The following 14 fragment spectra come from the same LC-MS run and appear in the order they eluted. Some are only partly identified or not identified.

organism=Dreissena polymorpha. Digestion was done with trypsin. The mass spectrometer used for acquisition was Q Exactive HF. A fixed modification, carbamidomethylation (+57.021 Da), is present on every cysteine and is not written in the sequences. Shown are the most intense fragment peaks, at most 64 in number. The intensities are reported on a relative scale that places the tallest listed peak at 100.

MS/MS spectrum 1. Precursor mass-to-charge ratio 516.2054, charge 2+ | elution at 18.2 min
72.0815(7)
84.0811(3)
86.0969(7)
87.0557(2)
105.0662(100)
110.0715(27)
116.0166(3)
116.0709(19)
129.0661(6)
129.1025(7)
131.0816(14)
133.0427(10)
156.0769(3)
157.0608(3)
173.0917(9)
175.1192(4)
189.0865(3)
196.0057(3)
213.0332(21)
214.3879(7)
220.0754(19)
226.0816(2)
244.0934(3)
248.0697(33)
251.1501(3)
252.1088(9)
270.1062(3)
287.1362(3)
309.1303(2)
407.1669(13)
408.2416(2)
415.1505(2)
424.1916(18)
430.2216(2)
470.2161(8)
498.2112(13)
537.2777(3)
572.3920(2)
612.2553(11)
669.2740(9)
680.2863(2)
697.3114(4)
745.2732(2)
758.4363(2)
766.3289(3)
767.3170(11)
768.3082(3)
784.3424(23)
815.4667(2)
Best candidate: SCSCLHNGP
How sure: high
Annotation: y1 116.0709; y2 173.0917; y3 287.1362; y4 424.1916; y5 537.2777; y6 697.3114; y7 784.3424; b2 248.0697; b6 745.2732; y3-NH3 270.1062; y4-NH3 407.1669; y6-NH3 680.2863; y7-H2O 766.3289; y7-NH3 767.3170; a2 220.0754; int LH 251.1501; int HN 252.1088; int HNG 309.1303; int SCLH 498.2112; immonium L/I 86.0969; immonium N 87.0557; immonium H 110.0715; immonium C(cam) 133.0427

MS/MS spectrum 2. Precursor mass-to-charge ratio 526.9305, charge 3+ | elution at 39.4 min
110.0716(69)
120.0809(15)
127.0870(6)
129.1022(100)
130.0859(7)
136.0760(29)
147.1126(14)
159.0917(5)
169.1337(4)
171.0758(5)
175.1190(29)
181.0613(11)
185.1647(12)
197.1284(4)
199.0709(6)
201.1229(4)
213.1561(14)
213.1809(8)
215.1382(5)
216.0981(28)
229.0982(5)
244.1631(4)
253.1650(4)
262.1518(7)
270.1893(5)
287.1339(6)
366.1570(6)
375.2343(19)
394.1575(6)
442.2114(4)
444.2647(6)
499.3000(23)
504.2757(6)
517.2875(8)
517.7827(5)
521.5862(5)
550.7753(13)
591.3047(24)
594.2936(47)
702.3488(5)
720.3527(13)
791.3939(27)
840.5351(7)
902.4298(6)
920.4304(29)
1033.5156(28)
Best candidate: SQAMKIEAESELSR
How sure: high
Annotation: y1 175.1190; y2 262.1518; y3 375.2343; y4 504.2757; y5 591.3047; y6 720.3527; y7 791.3939; y8 920.4304; y9 1033.5156; b2 216.0981; b3 287.1339; y6-H2O 702.3488; y8-H2O 902.4298; b2-NH3 199.0709; int AMKI 444.2647

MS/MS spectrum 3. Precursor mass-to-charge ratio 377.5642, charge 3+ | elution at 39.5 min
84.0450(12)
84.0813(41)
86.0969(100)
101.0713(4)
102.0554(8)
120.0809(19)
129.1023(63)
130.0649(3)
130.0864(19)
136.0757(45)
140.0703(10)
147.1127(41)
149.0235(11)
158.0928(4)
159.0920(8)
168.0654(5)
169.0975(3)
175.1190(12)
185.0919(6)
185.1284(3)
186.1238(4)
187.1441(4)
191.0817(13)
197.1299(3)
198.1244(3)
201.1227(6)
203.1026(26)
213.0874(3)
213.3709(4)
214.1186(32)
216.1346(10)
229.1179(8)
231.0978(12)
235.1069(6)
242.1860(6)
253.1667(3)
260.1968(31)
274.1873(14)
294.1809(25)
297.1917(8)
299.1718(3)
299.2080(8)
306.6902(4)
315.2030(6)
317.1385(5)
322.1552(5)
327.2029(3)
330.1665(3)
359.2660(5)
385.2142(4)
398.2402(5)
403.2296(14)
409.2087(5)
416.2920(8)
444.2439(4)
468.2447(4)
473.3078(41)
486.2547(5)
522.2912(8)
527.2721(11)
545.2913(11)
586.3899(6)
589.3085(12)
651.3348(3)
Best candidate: SKVETLGGVLK
How sure: high
Annotation: y1 147.1127; y2 260.1968; y3 359.2660; y4 416.2920; y5 473.3078; y6 586.3899; b2 216.1346; b3 315.2030; b4 444.2439; b5 545.2913; y1-H2O 129.1023; y1-NH3 130.0864; y2-H2O 242.1860; b2-H2O 198.1244; b3-H2O 297.1917; int GGV 214.1186; int LGGV 327.2029; int VET 330.1665; immonium E-H2O 84.0450; immonium K-NH3 84.0813; immonium L/I 86.0969; immonium E 102.0554

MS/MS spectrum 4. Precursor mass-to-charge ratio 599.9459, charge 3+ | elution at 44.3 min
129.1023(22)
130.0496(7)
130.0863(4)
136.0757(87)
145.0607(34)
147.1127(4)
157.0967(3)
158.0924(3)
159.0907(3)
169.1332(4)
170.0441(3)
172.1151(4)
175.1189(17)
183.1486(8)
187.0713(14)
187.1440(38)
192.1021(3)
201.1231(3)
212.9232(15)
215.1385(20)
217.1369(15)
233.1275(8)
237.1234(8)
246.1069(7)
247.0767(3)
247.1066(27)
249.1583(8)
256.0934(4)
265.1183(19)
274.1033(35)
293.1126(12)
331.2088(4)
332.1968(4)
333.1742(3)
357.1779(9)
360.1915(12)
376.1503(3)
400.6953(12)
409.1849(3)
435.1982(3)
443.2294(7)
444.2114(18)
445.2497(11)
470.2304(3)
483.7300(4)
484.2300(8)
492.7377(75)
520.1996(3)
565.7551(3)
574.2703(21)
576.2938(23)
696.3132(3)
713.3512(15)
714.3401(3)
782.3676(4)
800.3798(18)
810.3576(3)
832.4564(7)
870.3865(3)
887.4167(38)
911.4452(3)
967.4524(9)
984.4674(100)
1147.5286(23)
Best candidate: SGEYTIYPSSHMNGVR
How sure: high
Annotation: y1 175.1189; y3 331.2088; y4 445.2497; y5 576.2938; y6 713.3512; y6^2 357.1779; y7 800.3798; y7^2 400.6953; y8 887.4167; y8^2 444.2114; y9 984.4674; y9^2 492.7377; y10 1147.5286; y10^2 574.2703; b2 145.0607; b3 274.1033; y1-NH3 158.0924; y7-H2O 782.3676; y8-NH3 870.3865; y9-H2O^2 483.7300; y10-NH3^2 565.7551; b3-H2O 256.0934; b5-H2O 520.1996; a3 246.1069; int GV-CO 129.1023; int GV 157.0967; int GE 187.0713; int TI-CO 187.1440; int TI 215.1385; int YT-CO 237.1234; int YT-H2O 247.1066; int YT 265.1183; int EY 293.1126; int PSSH 409.1849; immonium Y 136.0757

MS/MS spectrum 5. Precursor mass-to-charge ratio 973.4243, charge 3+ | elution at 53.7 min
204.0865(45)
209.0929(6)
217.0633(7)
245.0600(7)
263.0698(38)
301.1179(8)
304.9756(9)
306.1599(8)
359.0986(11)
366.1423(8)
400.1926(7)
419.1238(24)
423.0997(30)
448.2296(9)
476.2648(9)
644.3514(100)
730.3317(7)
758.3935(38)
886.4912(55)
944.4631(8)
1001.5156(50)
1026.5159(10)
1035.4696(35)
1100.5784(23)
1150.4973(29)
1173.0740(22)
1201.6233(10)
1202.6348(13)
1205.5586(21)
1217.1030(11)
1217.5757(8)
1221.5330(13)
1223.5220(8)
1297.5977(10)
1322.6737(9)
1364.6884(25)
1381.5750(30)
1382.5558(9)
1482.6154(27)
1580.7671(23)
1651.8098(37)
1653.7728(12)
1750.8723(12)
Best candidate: M(ox)DCSPNM(ox)YHVASEYTVDKNPVWSR
How sure: high
Annotation: y3 448.2296; y5 644.3514; y6 758.3935; y7 886.4912; y8 1001.5156; y9 1100.5784; y10 1201.6233; y11 1364.6884; y13 1580.7671; y14 1651.8098; y15 1750.8723; y16^2 944.4631; b2 263.0698; b3 423.0997; b2-H2O 245.0600; b3-CH4SO 359.0986; y10 13C 1202.6348

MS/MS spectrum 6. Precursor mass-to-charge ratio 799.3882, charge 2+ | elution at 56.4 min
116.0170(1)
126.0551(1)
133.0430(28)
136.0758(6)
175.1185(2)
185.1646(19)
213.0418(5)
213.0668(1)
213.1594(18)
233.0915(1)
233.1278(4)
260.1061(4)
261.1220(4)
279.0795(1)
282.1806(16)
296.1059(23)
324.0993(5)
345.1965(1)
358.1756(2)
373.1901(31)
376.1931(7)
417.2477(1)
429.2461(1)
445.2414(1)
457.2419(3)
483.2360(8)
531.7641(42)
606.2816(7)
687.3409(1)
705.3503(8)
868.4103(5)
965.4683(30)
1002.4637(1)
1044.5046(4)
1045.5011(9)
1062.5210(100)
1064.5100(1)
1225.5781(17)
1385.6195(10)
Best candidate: LVCYPPYVTENSR
How sure: high
Annotation: y1 175.1185; y3 376.1931; y5 606.2816; y6 705.3503; y7 868.4103; y8 965.4683; y8^2 483.2360; y9 1062.5210; y9^2 531.7641; y10 1225.5781; y11 1385.6195; b2 213.1594; b3 373.1901; y6-H2O 687.3409; y9-H2O 1044.5046; y9-NH3 1045.5011; a2 185.1646; a3 345.1965; int YP-CO 233.1278; int VC 260.1061; int YP 261.1220; int CY-CO 296.1059; int CY 324.0993; int YPP 358.1756; int PPYV 457.2419; immonium C(cam) 133.0430; immonium Y 136.0758

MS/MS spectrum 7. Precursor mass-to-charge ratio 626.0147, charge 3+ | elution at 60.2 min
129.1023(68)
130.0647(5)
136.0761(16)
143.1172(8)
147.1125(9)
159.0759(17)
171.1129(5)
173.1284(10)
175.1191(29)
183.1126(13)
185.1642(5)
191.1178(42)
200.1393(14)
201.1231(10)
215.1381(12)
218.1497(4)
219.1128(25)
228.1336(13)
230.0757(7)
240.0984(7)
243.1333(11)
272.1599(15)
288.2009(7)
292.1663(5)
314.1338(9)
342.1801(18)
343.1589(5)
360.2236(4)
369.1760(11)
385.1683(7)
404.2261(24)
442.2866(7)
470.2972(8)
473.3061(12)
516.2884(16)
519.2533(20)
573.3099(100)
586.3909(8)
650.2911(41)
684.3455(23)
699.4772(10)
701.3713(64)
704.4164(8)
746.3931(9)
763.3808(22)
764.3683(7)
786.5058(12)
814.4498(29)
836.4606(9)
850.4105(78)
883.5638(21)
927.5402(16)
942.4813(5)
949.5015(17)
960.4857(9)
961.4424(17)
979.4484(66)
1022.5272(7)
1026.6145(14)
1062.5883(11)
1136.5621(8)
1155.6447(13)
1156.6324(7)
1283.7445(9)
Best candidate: FASSTVKEVLLQGGGNIR
How sure: high
Annotation: y1 175.1191; y2 288.2009; y5 516.2884; y6 573.3099; y7 701.3713; y8 814.4498; y9 927.5402; y10 1026.6145; y11 1155.6447; y12 1283.7445; b2 219.1128; b9 949.5015; b10 1062.5883; y7-NH3 684.3455; a2 191.1178; int GGNI 342.1801; int KEVL 470.2972
Further peaks fit a co-eluting peptide: YKPTDATTNPSLILAAAK/3 at m/z 625.68, with y1 147.1125; y2 218.1497; b2 292.1663; y4 360.2236; y5 473.3061; y6 586.3909; y7 699.4772; y8 786.5058; y9 883.5638

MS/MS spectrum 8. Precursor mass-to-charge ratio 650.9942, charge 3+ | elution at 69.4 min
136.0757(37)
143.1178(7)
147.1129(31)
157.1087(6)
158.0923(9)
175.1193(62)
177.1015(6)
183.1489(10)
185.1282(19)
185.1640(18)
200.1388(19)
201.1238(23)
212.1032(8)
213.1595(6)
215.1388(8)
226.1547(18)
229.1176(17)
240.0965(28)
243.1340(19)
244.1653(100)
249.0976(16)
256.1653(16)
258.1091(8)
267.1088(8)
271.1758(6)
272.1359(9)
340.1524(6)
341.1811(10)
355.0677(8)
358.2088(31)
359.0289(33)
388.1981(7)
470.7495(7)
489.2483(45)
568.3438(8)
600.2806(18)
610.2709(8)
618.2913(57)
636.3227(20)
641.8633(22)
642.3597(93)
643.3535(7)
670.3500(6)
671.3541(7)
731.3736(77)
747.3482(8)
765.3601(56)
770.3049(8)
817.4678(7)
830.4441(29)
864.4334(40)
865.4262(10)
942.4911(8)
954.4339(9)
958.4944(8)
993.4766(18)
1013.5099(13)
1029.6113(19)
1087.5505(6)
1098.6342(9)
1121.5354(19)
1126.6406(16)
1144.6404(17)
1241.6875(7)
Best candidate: KCVTFEVEQVIEMNPK
How sure: high
Annotation: y1 147.1129; y2 244.1653; y3 358.2088; y5 618.2913; y6 731.3736; y7 830.4441; y8 958.4944; y9 1087.5505; b3 388.1981; b4 489.2483; b5 636.3227; b6 765.3601; b7 864.4334; b8 993.4766; b9 1121.5354; y2-H2O 226.1547; y3-NH3 341.1811; y5-H2O 600.2806; y8-H2O^2 470.7495; b6-H2O 747.3482; int VI-CO 185.1640; int VT 201.1238; int NP 212.1032; int VI 213.1595; int IE-CO 215.1388; int EV 229.1176; int EQ-H2O 240.0965; int IE 243.1340; int EQ 258.1091

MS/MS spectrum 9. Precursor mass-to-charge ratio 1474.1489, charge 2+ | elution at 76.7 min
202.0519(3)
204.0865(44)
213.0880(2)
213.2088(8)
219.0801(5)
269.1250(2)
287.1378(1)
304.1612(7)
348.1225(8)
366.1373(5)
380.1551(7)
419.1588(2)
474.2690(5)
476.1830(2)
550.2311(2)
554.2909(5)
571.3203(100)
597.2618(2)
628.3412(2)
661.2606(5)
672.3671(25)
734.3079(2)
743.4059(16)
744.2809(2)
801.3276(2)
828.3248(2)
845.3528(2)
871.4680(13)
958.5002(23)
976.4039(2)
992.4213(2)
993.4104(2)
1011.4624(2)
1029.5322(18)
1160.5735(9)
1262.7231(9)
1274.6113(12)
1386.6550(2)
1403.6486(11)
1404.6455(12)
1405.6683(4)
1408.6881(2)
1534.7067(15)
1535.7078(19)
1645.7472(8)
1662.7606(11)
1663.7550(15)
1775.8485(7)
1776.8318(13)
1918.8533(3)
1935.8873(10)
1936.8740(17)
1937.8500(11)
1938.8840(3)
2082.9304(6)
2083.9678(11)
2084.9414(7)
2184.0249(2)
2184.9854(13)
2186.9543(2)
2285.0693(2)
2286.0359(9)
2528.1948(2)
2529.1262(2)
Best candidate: AM(ox)EAGGQTTFCLQM(ox)ENMASQASPGIER
How sure: low
Competing matches: AM(ox)EAGGQTTFCLQMENM(ox)ASQASPGIER (very low)
These differ only in where the modification sits.
Annotation (top candidate): y2 304.1612; y4 474.2690; y5 571.3203; y17 1937.8500; y18 2084.9414; y23 2529.1262; b2 219.0801; b3 348.1225; b4 419.1588; b5 476.1830; b7 661.2606; y2-NH3 287.1378; y5-NH3 554.2909; b7-CH4SO 597.2618; b9-H2O 845.3528; b10-H2O 992.4213; b10-NH3 993.4104

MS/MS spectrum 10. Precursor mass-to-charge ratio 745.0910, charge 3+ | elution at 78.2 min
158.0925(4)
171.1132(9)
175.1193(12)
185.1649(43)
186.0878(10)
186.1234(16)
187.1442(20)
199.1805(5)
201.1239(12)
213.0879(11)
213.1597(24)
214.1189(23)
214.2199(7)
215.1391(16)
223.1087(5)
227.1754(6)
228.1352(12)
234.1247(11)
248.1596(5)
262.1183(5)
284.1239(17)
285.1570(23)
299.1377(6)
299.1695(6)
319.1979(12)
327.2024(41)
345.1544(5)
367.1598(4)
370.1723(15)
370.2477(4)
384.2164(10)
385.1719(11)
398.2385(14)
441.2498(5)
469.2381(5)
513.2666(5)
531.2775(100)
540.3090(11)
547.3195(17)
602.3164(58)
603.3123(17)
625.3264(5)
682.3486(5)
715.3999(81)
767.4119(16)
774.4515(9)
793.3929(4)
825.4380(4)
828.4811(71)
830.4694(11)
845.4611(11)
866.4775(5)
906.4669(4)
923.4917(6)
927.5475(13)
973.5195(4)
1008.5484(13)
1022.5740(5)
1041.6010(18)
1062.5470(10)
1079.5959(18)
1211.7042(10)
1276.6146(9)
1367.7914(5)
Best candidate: IVNAPSNAVGVGINVIIAPDATK
How sure: high
Annotation: y2 248.1596; y3 319.1979; y5 531.2775; y6 602.3164; y7 715.3999; y8 828.4811; y9 927.5475; y10 1041.6010; y12 1211.7042; y14 1367.7914; b2 213.1597; b3 327.2024; b4 398.2385; b8 767.4119; b9 866.4775; b10 923.4917; b11 1022.5740; b12 1079.5959; y5-H2O 513.2666; b10-NH3 906.4669; b12-NH3 1062.5470; a2 185.1649; a4 370.2477; int NA-CO 158.0925; int AV 171.1132; int NA 186.0878; int VN-CO 186.1234; int II-CO 199.1805; int PD 213.0879; int VN 214.1189; int II 227.1754; int IN 228.1352; int APD 284.1239; int VNA 285.1570; int PSN 299.1377; int NAPS 370.1723; int PDAT 385.1719; int PSNAV 469.2381

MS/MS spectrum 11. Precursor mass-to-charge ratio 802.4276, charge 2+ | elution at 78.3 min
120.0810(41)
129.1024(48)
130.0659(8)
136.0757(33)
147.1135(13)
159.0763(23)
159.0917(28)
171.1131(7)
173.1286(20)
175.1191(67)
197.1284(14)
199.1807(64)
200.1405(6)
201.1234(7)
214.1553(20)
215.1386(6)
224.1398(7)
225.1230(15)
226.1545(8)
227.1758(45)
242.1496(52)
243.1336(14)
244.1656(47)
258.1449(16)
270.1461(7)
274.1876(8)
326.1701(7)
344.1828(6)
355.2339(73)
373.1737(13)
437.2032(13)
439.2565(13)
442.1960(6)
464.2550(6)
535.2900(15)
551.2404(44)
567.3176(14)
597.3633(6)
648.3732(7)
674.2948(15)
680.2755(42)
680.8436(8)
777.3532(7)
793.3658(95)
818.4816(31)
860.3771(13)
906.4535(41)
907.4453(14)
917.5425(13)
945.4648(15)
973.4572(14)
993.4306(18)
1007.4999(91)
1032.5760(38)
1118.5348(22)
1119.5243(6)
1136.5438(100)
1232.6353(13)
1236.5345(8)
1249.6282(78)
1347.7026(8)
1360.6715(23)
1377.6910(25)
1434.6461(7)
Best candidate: ILQLETIIESSSDR
How sure: high
Annotation: y1 175.1191; y5 551.2404; y7 793.3658; y8 906.4535; y9 1007.4999; y10 1136.5438; y11 1249.6282; y12 1377.6910; b2 227.1758; b3 355.2339; b5 597.3633; y10-H2O 1118.5348; y10-NH3 1119.5243; y12-NH3 1360.6715; a2 199.1807; int TI-H2O 197.1284; int LQ-CO 214.1553; int TI 215.1386; int LE-H2O 225.1230; int LQ 242.1496; int LE 243.1336; int LET-H2O 326.1701; int LET 344.1828
Further peaks fit a co-eluting peptide: DRCLEWLPTGWSEEDCVVR/3 at m/z 803.03, with y2 274.1876; b5 674.2948; y6 777.3532; b6 860.3771; b7 973.4572; y8 993.4306; y10 1236.5345

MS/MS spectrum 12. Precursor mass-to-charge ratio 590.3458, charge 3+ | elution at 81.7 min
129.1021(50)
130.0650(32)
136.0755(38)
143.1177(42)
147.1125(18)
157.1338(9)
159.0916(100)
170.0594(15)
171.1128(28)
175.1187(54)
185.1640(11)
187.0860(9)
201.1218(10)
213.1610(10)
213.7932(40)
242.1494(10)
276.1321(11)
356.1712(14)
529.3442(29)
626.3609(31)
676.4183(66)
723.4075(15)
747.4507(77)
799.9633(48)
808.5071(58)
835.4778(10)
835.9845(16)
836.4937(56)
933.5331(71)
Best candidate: VAALRDPIWAFQLLR
How sure: high
Annotation: y1 175.1187; y4 529.3442; y5 676.4183; y6 747.4507; y7 933.5331; y13^2 799.9633; y14^2 835.4778; b2 171.1128; b3 242.1494; b6 626.3609; b7 723.4075; b8 836.4937; a2 143.1177; a8 808.5071; int FQ 276.1321; immonium W 159.0916; y14^2 13C 835.9845

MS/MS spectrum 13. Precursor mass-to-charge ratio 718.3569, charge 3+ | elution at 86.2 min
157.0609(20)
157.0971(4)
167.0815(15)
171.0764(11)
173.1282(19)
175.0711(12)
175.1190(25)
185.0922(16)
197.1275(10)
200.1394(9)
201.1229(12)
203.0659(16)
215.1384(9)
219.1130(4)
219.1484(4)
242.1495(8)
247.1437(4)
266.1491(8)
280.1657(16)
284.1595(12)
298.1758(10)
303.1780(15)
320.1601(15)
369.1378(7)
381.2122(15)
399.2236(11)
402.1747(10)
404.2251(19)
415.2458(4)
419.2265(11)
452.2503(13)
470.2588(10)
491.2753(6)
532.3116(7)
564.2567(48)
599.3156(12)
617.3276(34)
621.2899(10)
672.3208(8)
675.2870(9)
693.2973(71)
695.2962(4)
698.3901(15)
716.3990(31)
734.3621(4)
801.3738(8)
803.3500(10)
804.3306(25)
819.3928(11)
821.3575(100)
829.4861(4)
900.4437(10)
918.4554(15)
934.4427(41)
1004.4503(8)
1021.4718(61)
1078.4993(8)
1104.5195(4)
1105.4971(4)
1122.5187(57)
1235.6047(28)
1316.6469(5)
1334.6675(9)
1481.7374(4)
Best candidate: SDPSLTAFVLTSLQECTQR
How sure: high
Annotation: y1 175.1190; y2 303.1780; y3 404.2251; y4 564.2567; y5 693.2973; y6 821.3575; y7 934.4427; y8 1021.4718; y9 1122.5187; y10 1235.6047; y11 1334.6675; y12 1481.7374; b2 203.0659; b7 672.3208; b8 819.3928; b9 918.4554; y5-H2O 675.2870; y6-H2O 803.3500; y6-NH3 804.3306; y6-H2O^2 402.1747; y8-NH3 1004.4503; y9-H2O 1104.5195; y9-NH3 1105.4971; b4-H2O 369.1378; b8-H2O 801.3738; b9-H2O 900.4437; a2 175.0711; int PS-CO 157.0971; int PS-H2O 167.0815; int SL-CO 173.1282; int PS 185.0922; int LT-H2O 197.1275; int SL 201.1229; int LT 215.1384; int AF 219.1130; int FV-CO 219.1484; int LQ 242.1495; int FV 247.1437; int PSL-H2O 280.1657; int PSL 298.1758; int TAF 320.1601; int PSLT 399.2236; int TAFV 419.2265; int PSLTA 470.2588; int PSLTAF 617.3276

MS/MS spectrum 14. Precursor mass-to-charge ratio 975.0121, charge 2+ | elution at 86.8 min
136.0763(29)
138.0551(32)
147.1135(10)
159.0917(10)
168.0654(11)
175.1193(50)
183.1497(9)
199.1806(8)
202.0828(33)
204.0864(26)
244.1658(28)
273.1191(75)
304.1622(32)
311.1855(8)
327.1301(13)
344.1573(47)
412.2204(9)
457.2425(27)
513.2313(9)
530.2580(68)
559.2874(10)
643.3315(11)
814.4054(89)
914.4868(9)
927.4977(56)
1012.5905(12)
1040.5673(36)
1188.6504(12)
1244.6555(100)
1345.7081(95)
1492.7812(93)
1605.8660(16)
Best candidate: SNAALFTGFLLGNLPEER
How sure: high
Annotation: y1 175.1193; y2 304.1622; y4 530.2580; y7 814.4054; y8 927.4977; y9 1040.5673; y11 1244.6555; y12 1345.7081; y13 1492.7812; y14 1605.8660; b2 202.0828; b3 273.1191; b4 344.1573; b5 457.2425; y4-NH3 513.2313; b4-NH3 327.1301